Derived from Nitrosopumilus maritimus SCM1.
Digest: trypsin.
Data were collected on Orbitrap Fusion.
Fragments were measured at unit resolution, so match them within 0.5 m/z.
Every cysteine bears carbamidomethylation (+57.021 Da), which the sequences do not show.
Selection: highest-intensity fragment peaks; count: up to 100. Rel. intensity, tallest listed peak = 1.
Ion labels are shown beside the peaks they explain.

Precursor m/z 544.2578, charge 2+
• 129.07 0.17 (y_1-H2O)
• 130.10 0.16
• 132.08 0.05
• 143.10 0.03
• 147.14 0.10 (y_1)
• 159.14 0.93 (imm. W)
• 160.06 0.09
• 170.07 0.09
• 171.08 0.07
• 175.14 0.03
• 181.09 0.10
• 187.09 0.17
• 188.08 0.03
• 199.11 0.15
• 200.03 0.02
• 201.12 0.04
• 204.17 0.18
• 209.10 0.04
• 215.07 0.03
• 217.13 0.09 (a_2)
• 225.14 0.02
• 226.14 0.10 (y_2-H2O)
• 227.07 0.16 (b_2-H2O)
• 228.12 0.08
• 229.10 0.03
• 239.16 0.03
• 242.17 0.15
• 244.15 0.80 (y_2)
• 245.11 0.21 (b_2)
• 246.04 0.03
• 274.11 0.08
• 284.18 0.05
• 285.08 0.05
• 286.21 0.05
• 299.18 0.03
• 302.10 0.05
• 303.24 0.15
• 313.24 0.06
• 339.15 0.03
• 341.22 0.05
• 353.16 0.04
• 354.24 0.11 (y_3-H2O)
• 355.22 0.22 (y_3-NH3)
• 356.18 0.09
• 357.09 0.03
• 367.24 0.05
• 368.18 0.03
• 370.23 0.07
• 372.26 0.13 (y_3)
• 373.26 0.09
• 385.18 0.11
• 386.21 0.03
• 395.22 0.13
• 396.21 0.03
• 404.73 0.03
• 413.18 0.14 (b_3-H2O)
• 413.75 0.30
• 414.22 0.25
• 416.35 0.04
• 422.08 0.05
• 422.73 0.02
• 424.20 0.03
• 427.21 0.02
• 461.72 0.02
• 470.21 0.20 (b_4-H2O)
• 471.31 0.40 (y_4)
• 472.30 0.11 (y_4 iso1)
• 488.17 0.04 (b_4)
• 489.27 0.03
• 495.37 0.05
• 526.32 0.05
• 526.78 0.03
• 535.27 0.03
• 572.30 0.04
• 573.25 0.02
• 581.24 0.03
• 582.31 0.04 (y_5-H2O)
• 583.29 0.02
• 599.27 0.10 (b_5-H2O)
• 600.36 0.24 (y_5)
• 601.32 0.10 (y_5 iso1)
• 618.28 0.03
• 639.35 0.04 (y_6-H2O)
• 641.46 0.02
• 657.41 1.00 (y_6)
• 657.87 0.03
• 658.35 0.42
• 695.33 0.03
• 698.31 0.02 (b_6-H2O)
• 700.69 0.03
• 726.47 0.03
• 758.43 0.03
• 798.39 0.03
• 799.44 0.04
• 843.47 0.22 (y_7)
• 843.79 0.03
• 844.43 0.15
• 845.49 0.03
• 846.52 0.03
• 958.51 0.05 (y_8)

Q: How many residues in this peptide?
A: Residues: 9.

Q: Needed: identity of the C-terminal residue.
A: K, lysine.

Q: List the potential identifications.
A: EDWGEVQPK
P(correct): 99%